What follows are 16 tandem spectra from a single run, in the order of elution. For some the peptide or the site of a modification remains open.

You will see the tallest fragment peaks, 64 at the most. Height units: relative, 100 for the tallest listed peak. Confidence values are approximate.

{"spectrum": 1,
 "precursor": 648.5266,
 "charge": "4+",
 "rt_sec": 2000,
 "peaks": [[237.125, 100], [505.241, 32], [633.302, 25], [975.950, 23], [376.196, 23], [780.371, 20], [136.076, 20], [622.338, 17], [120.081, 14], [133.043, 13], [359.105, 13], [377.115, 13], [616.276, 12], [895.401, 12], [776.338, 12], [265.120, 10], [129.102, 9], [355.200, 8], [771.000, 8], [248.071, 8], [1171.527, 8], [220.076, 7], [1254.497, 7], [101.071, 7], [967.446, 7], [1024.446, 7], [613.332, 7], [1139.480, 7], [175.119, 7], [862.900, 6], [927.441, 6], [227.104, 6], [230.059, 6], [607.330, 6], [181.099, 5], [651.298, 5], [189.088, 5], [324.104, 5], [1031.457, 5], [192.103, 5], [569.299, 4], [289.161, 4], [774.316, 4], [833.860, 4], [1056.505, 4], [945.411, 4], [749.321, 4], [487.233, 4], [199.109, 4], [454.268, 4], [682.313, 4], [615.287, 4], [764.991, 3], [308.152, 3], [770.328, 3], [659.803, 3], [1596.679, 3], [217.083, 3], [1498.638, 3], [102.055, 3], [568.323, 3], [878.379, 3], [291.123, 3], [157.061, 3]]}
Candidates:
#1 TYC(cam)SEPEKVDKDDEDFQESNR 0.99
Molecular formula: C106H159N29O45S | Precursor error: +0.3 ppm | Matched intensity: 80% | Backbone bonds with an ion: 15 of 20
Fragment annotation:
175.119: y1
289.161: y2
376.196: y3
505.241: y4
633.302: y5
780.371: y6
895.401: y7
1024.446: y8
1139.480: y9
1254.497: y10
749.321: y12++
1596.679: y13
862.900: y14++
975.950: y16++
776.338: y19+++
265.120: b2
487.233: y4-H2O
615.287: y5-H2O
616.276: y5-NH3
308.152: y5-H2O++
878.379: y7-NH3
967.446: y16-NH3++
1031.457: y17-H2O++
237.125: a2
189.088: internal SE-CO
199.109: internal EP-CO
217.083: internal SE
220.076: internal C(cam)S-CO
227.104: internal EP
230.059: internal C(cam)S-H2O
248.071: internal C(cam)S
324.104: internal YC(cam)
355.200: internal PEK
359.105: internal C(cam)SE-H2O
377.115: internal C(cam)SE
454.268: internal PEKV
569.299: internal PEKVD
101.071: immonium Q
102.055: immonium E
120.081: immonium F
133.043: immonium C(cam)
136.076: immonium Y

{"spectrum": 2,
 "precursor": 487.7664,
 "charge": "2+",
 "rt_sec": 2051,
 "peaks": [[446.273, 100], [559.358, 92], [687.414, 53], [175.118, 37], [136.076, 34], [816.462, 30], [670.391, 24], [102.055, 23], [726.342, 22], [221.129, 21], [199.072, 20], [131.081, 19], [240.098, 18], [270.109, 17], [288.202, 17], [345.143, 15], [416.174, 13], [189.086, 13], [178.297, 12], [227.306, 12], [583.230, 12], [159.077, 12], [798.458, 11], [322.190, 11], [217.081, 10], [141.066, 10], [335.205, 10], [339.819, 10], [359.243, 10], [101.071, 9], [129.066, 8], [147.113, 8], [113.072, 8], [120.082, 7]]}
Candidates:
#1 ASEQLSALR 0.99
Molecular formula: C40H71N13O15 | Precursor error: -1.0 ppm | Matched intensity: 75% | Backbone bonds with an ion: 7 of 8
Fragment annotation:
175.118: y1
288.202: y2
359.243: y3
446.273: y4
559.358: y5
687.414: y6
816.462: y7
159.077: b2
416.174: b4
670.391: y6-NH3
335.205: y6-H2O++
798.458: y7-H2O
141.066: b2-H2O
270.109: b3-H2O
131.081: a2
189.086: internal SE-CO
199.072: internal SE-H2O
217.081: internal SE
345.143: internal SEQ
101.071: immonium Q
102.055: immonium E

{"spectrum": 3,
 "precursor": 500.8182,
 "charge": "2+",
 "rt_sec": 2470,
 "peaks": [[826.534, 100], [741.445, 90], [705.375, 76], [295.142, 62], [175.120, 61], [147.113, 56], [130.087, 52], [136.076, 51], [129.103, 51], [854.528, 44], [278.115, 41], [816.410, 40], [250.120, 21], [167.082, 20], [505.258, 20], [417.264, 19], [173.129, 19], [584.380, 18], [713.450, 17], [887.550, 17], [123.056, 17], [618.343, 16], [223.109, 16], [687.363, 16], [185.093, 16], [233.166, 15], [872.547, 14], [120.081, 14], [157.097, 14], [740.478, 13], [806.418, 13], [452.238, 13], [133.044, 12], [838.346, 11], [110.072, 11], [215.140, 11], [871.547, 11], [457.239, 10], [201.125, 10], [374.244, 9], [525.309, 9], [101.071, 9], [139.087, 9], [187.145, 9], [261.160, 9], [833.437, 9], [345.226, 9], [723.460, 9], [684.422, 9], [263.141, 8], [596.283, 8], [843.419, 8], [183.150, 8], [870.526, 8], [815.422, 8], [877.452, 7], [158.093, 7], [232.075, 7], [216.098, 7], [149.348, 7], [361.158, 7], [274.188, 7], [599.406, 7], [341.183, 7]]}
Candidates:
#1 LFRPLGGLK 0.98
Molecular formula: C48H81N13O10 | Precursor error: -1.1 ppm | Matched intensity: 41% | Backbone bonds with an ion: 7 of 8
Fragment annotation:
147.113: y1
374.244: y4
584.380: y6
740.478: y7
887.550: y8
261.160: b2
417.264: b3
684.422: b6
741.445: b7
854.528: b8
129.103: y1-H2O
130.087: y1-NH3
723.460: y7-NH3
870.526: y8-NH3
233.166: a2
713.450: a7
826.534: a8
120.081: immonium F

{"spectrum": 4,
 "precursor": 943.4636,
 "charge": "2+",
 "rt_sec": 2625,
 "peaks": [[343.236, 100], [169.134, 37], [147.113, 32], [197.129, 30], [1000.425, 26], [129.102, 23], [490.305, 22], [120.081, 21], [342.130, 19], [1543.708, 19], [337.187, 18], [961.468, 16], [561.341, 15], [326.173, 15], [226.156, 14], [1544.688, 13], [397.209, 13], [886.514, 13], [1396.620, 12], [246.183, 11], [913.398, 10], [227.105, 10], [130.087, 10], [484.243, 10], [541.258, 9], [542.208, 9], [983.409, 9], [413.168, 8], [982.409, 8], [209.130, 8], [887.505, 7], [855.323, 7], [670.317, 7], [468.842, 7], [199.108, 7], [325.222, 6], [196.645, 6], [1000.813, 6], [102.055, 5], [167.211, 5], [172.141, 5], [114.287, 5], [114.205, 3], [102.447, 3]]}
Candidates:
#1 KPEDAEENSPVEAFPVK 0.99
Molecular formula: C83H128N20O30 | Precursor error: +1.1 ppm | Matched intensity: 85% | Backbone bonds with an ion: 10 of 16
Fragment annotation:
147.113: y1
246.183: y2
343.236: y3
490.305: y4
561.341: y5
886.514: y8
226.156: b2
541.258: b5
670.317: b6
913.398: b8
1000.425: b9
1396.620: b13
1543.708: b14
129.102: y1-H2O
130.087: y1-NH3
325.222: y3-H2O
209.130: b2-NH3
337.187: b3-H2O
982.409: b9-H2O
983.409: b9-NH3
169.134: internal PV-CO
197.129: internal PV
199.108: internal PE-CO
227.105: internal PE
326.173: internal PVE
342.130: internal PED
397.209: internal PVEA
413.168: internal PEDA
542.208: internal PEDAE
102.055: immonium E
120.081: immonium F

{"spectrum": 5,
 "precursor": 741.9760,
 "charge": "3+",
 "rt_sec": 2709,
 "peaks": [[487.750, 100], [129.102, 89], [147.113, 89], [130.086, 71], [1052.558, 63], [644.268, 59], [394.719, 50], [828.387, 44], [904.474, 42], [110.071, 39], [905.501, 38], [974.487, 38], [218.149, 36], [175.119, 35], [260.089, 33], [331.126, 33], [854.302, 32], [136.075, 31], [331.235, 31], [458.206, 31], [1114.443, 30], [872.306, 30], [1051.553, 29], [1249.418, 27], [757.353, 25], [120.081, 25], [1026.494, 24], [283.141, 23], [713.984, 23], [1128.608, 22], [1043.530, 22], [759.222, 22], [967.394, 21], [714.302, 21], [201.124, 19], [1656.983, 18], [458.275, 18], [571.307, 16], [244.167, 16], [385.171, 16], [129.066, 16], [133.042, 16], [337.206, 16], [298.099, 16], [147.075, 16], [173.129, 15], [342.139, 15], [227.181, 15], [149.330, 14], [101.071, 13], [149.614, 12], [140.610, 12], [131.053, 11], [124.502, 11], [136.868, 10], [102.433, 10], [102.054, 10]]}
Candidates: no confident match

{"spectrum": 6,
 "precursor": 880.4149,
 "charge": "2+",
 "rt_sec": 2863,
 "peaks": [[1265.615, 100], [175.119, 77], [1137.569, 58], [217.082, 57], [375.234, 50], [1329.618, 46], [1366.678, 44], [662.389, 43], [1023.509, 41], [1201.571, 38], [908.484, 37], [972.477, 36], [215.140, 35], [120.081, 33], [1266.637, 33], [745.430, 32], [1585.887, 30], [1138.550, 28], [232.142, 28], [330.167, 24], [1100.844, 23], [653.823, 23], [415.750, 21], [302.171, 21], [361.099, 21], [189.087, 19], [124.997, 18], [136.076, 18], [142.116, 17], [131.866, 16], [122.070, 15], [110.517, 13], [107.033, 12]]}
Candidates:
#1 TDLTGANDYM(ox)STVTVR 0.99
Molecular formula: C72H118N20O29S | Precursor error: +3.3 ppm | Matched intensity: 55% | Backbone bonds with an ion: 8 of 15
Fragment annotation:
175.119: y1
375.234: y3
662.389: y6
972.477: y8
1201.571: y10
1329.618: y12
217.082: b2
330.167: b3
908.484: y8-CH4SO
1023.509: y9-CH4SO
1265.615: y12-CH4SO
189.087: a2
302.171: a3
136.076: immonium Y

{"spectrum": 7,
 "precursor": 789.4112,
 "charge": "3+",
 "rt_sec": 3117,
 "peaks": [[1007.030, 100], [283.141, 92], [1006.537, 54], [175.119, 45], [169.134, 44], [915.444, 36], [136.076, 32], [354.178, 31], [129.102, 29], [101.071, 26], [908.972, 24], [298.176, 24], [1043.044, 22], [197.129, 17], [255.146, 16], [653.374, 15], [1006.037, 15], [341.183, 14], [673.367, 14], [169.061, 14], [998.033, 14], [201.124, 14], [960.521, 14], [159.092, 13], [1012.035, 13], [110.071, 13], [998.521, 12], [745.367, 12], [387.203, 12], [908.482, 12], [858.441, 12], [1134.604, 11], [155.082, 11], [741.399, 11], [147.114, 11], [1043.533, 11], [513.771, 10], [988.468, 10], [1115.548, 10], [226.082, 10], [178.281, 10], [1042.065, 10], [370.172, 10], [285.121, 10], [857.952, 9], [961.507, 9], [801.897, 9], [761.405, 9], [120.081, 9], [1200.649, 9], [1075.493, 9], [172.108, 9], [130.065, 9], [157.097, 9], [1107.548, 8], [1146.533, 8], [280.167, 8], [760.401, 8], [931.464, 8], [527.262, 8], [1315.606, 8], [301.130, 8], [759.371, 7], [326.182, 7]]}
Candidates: unassigned

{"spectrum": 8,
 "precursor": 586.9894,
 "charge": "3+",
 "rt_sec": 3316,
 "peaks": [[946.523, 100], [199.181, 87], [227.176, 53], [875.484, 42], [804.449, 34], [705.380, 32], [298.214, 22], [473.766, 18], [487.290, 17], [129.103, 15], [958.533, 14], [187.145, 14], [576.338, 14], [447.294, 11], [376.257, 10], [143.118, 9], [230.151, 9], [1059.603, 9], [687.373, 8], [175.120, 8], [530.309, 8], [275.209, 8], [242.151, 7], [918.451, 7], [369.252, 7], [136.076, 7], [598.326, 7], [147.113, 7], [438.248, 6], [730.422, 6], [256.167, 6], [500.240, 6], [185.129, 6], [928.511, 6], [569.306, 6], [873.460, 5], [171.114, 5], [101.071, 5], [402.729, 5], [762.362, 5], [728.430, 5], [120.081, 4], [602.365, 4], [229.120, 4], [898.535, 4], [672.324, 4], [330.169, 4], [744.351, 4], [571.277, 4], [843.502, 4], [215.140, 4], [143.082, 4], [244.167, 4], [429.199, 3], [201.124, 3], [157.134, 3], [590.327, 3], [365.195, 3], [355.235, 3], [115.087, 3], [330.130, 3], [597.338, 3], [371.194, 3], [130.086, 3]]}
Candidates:
#1 VHQYFSVGLIQPGSVK 0.90
Molecular formula: C82H127N21O22 | Precursor error: -0.0 ppm | Matched intensity: 13% | Backbone bonds with an ion: 7 of 15
Fragment annotation:
147.113: y1
487.290: y5
728.430: y7
898.535: y9
365.195: b3
762.362: b6
918.451: b8
129.103: y1-H2O
130.086: y1-NH3
597.338: y6-H2O
598.326: y6-NH3
744.351: b6-H2O
101.071: immonium Q
120.081: immonium F
136.076: immonium Y

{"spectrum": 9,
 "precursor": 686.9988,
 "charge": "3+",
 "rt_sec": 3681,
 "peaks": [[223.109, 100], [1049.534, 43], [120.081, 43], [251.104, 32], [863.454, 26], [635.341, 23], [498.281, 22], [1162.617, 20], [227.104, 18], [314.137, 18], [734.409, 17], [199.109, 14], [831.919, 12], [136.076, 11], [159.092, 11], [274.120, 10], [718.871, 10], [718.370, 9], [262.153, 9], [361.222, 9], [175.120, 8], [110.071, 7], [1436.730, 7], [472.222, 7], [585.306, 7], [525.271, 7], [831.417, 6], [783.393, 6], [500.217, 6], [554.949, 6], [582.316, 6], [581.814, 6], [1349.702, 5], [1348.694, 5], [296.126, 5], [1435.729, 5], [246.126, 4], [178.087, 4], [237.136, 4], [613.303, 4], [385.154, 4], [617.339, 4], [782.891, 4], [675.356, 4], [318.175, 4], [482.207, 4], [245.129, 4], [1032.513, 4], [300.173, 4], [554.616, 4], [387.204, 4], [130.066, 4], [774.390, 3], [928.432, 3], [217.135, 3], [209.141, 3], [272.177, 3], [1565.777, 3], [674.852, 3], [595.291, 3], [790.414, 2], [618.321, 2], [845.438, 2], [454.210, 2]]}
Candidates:
#1 SYFPESWLWEVHHVSR 0.99
Molecular formula: C98H131N25O25 | Precursor error: -0.1 ppm | Matched intensity: 91% | Backbone bonds with an ion: 14 of 15
Fragment annotation:
175.120: y1
262.153: y2
361.222: y3
498.281: y4
635.341: y5
318.175: y5++
734.409: y6
863.454: y7
1049.534: y8
525.271: y8++
1162.617: y9
581.814: y9++
1348.694: y10
674.852: y10++
1435.729: y11
718.370: y11++
782.891: y12++
831.417: y13++
554.616: y13+++
251.104: b2
245.129: y2-NH3
845.438: y7-H2O
1032.513: y8-NH3
223.109: a2
199.109: internal PE-CO
209.141: internal VH-CO
227.104: internal PE
237.136: internal VH
246.126: internal SW-CO
272.177: internal WL-CO
274.120: internal SW
296.126: internal PES-H2O
300.173: internal WL
314.137: internal PES
387.204: internal SWL
500.217: internal PESW
613.303: internal PESWL
110.071: immonium H
120.081: immonium F
136.076: immonium Y
159.092: immonium W
554.949: y13+++ isotope
582.316: y9++ isotope
675.356: y10++ isotope
718.871: y11++ isotope
783.393: y12++ isotope
831.919: y13++ isotope
1349.702: y10 isotope
1436.730: y11 isotope

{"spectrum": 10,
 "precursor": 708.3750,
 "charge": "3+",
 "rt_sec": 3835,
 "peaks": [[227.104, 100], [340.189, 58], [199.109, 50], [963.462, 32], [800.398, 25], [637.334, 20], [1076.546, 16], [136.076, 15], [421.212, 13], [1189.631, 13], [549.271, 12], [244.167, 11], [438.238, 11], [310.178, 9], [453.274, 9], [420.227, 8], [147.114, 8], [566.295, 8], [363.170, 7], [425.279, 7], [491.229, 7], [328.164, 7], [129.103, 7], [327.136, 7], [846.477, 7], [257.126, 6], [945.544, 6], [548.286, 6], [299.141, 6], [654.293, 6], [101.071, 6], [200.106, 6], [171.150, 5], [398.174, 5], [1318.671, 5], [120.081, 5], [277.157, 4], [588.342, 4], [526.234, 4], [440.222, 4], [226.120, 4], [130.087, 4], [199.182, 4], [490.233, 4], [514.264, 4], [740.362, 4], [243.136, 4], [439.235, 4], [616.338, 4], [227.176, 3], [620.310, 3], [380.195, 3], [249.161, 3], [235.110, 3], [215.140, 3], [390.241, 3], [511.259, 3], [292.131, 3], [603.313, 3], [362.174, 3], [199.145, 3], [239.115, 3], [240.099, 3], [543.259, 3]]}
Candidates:
#1 VVNNSPEPQNVVFDVQIPK 0.90
Molecular formula: C95H151N25O30 | Precursor error: -1.3 ppm | Matched intensity: 11% | Backbone bonds with an ion: 7 of 18
Fragment annotation:
147.114: y1
244.167: y2
846.477: y7
945.544: y8
199.145: b2
514.264: b5
740.362: b7
129.103: y1-H2O
130.087: y1-NH3
171.150: a2
101.071: immonium Q
120.081: immonium F

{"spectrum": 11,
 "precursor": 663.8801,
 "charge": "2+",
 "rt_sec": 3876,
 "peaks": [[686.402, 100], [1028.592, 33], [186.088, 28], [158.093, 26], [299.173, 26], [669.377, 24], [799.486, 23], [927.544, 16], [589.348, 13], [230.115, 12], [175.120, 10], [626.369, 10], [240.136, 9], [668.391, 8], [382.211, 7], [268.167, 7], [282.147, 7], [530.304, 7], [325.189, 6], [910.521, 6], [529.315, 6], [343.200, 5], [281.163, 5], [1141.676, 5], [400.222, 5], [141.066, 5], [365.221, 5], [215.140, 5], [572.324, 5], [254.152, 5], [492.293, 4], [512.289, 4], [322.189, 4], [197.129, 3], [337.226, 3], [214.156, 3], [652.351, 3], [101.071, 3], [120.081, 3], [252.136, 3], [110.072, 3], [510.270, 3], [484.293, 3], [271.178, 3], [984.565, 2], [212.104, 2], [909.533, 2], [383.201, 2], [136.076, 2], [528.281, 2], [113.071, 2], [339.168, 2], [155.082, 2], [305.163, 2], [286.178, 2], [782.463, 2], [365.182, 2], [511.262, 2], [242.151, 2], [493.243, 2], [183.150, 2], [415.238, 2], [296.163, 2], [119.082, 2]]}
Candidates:
#1 NALTQLPPGLFR 0.99
Molecular formula: C61H99N17O16 | Precursor error: +0.1 ppm | Matched intensity: 83% | Backbone bonds with an ion: 9 of 11
Fragment annotation:
175.120: y1
322.189: y2
492.293: y4
589.348: y5
686.402: y6
799.486: y7
927.544: y8
1028.592: y9
1141.676: y10
186.088: b2
299.173: b3
400.222: b4
528.281: b5
305.163: y2-NH3
572.324: y5-NH3
669.377: y6-NH3
782.463: y7-NH3
910.521: y8-NH3
281.163: b3-H2O
282.147: b3-NH3
382.211: b4-H2O
510.270: b5-H2O
158.093: a2
271.178: a3
155.082: internal PG
197.129: internal LT-H2O
212.104: internal TQ-H2O
214.156: internal QL-CO
215.140: internal LT
230.115: internal TQ
242.151: internal QL
252.136: internal PPG
268.167: internal PGL
286.178: internal ALT
325.189: internal LTQ-H2O
343.200: internal LTQ
365.221: internal LPPG
415.238: internal PGLF
512.289: internal PPGLF
101.071: immonium Q
120.081: immonium F

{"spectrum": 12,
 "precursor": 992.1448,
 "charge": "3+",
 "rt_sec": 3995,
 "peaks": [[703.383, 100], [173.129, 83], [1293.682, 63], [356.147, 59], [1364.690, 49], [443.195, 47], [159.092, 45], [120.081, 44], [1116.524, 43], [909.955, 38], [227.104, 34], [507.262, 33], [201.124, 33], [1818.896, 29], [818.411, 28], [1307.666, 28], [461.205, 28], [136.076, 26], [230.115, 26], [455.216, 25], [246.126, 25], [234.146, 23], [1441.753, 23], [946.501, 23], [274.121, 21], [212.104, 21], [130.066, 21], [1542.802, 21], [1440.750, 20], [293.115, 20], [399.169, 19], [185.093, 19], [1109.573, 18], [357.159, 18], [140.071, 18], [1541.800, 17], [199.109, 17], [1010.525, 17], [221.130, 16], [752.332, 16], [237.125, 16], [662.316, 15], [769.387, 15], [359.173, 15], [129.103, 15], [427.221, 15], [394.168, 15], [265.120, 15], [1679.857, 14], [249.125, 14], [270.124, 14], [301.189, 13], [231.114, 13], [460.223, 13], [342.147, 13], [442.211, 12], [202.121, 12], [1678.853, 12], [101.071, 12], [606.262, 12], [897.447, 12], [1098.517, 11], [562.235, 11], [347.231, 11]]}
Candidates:
#1 QTFTYEWTVPEEVGPTYKDPVC(cam)LSK 0.90
Molecular formula: C136H200N30O43S | Precursor error: +0.7 ppm | Matched intensity: 67% | Backbone bonds with an ion: 11 of 24
Fragment annotation:
234.146: y2
347.231: y3
507.262: y4
703.383: y6
818.411: y7
946.501: y8
1109.573: y9
1307.666: y11
1364.690: y12
1818.896: y16
909.955: y16++
230.115: b2
129.103: y1-H2O
212.104: b2-H2O
359.173: b3-H2O
460.223: b4-H2O
461.205: b4-NH3
752.332: b6-H2O
101.071: a1
202.121: a2
173.129: internal TV-CO
199.109: internal PT
201.124: internal TV
221.130: internal TF-CO
227.104: internal PE
231.114: internal TF-H2O
237.125: internal TY-CO
249.125: internal TF
265.120: internal TY
274.121: internal C(cam)L
293.115: internal YE
356.147: internal PEE
357.159: internal PVC(cam)
427.221: internal TVPE
455.216: internal VPEE
120.081: immonium F
136.076: immonium Y
159.092: immonium W

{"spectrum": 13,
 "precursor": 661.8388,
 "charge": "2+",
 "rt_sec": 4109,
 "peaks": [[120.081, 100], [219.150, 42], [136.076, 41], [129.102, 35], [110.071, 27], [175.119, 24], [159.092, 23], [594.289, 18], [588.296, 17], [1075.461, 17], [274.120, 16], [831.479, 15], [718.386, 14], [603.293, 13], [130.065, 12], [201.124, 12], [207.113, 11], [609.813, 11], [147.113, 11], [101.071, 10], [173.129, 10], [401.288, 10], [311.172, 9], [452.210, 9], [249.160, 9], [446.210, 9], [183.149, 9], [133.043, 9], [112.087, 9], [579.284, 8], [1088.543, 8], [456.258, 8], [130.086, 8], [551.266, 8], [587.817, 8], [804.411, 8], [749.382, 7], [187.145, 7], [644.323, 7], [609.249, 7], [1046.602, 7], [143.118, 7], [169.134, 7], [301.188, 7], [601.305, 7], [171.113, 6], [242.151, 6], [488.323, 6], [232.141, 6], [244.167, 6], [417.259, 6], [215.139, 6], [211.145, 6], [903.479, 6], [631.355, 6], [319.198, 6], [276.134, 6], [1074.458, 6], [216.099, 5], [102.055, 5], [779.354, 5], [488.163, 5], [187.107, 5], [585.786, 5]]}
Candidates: unknown

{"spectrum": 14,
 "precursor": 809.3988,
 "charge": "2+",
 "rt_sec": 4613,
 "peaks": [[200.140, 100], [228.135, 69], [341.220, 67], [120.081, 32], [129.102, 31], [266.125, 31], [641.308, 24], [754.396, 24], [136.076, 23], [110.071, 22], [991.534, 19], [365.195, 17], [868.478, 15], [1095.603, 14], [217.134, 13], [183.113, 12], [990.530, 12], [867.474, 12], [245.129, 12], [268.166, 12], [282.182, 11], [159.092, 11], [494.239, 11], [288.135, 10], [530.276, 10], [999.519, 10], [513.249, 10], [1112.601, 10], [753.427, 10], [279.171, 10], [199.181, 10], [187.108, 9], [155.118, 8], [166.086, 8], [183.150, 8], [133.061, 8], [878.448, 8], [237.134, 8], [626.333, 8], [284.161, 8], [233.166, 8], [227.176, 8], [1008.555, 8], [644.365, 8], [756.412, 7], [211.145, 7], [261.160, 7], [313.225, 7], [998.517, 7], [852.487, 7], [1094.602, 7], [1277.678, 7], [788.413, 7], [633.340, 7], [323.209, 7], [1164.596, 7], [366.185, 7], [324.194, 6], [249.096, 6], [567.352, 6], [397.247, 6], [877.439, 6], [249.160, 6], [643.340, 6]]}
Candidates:
#1 VPSVLAWVQETM(ox)AGN 0.90
Molecular formula: C71H112N18O23S | Precursor error: -2.3 ppm | Matched intensity: 6% | Backbone bonds with an ion: 5 of 14
Fragment annotation:
133.061: y1
284.161: b3
567.352: b6
753.427: b7
852.487: b8
159.092: immonium W

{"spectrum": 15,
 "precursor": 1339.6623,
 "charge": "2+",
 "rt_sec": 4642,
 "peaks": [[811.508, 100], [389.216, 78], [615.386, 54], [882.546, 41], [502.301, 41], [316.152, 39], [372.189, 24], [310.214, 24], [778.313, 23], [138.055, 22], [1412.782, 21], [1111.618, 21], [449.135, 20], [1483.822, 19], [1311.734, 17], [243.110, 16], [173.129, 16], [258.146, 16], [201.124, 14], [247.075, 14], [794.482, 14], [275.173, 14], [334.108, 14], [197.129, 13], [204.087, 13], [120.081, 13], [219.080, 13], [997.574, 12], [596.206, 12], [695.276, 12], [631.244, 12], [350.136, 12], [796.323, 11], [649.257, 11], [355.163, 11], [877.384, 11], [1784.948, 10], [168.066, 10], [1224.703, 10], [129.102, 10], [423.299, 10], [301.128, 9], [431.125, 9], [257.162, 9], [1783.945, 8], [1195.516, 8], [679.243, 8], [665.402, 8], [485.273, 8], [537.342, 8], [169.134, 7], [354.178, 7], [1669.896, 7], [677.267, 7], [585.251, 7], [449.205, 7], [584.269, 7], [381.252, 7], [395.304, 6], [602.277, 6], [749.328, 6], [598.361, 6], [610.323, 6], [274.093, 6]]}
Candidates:
#1 TVDMSDFVNWATSLNDAPVLINQK 0.99
Molecular formula: C118H184N30O39S | Precursor error: +1.6 ppm | Matched intensity: 84% | Backbone bonds with an ion: 18 of 23
Fragment annotation:
275.173: y2
389.216: y3
502.301: y4
615.386: y5
811.508: y7
882.546: y8
997.574: y9
1111.618: y10
1224.703: y11
1311.734: y12
1412.782: y13
1483.822: y14
1669.896: y15
1783.945: y16
201.124: b2
316.152: b3
649.257: b6
796.323: b7
1195.516: b10
129.102: y1-H2O
257.162: y2-H2O
258.146: y2-NH3
372.189: y3-NH3
485.273: y4-NH3
598.361: y5-NH3
794.482: y7-NH3
631.244: b6-H2O
778.313: b7-H2O
877.384: b8-H2O
173.129: a2
169.134: internal PV-CO
197.129: internal PV
219.080: internal MS
243.110: internal NQ
247.075: internal DM
310.214: internal PVL
334.108: internal DMS
350.136: internal SDF
381.252: internal APVL
423.299: internal PVLI
449.135: internal DMSD
449.205: internal SDFV
537.342: internal PVLIN
665.402: internal PVLINQ
120.081: immonium F
1784.948: y16 isotope

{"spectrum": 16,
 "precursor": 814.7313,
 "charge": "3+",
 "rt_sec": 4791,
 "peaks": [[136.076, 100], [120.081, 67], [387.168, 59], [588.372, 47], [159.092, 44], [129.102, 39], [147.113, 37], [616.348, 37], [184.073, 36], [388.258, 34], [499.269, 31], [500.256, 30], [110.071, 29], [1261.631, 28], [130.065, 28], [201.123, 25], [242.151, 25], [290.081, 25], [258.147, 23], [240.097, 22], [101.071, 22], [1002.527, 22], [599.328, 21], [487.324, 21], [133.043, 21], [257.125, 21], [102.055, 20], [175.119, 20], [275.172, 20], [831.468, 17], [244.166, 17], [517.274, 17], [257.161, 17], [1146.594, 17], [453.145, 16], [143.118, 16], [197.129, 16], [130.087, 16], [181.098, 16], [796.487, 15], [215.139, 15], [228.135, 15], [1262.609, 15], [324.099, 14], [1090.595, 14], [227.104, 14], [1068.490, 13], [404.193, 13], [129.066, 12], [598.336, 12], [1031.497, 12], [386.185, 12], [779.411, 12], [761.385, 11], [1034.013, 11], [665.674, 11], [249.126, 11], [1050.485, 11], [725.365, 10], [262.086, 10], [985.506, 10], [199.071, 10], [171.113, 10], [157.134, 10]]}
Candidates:
#1 QQFLVYC(cam)EIDGSGNGWTVLQK 0.99
Molecular formula: C109H164N28O34S | Precursor error: +1.4 ppm | Matched intensity: 71% | Backbone bonds with an ion: 14 of 20
Fragment annotation:
147.113: y1
275.172: y2
388.258: y3
487.324: y4
244.166: y4++
588.372: y5
831.468: y7
1146.594: y11
1261.631: y12
257.125: b2
404.193: b3
517.274: b4
616.348: b5
779.411: b6
1068.490: b8
129.102: y1-H2O
130.087: y1-NH3
257.161: y2-H2O
258.147: y2-NH3
985.506: y9-NH3
240.097: b2-NH3
386.185: b3-H2O
387.168: b3-NH3
499.269: b4-H2O
500.256: b4-NH3
598.336: b5-H2O
101.071: a1
201.123: internal TV
242.151: internal LQ
262.086: internal C(cam)E-CO
290.081: internal C(cam)E
324.099: internal YC(cam)
453.145: internal YC(cam)E
102.055: immonium E
120.081: immonium F
133.043: immonium C(cam)
136.076: immonium Y
159.092: immonium W

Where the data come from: The sample comes from Zalophus californianus. Recorded for this sample: material: plasma, undepleted. The digest was prepared with trypsin. The spectra were recorded on Orbitrap Fusion Lumos.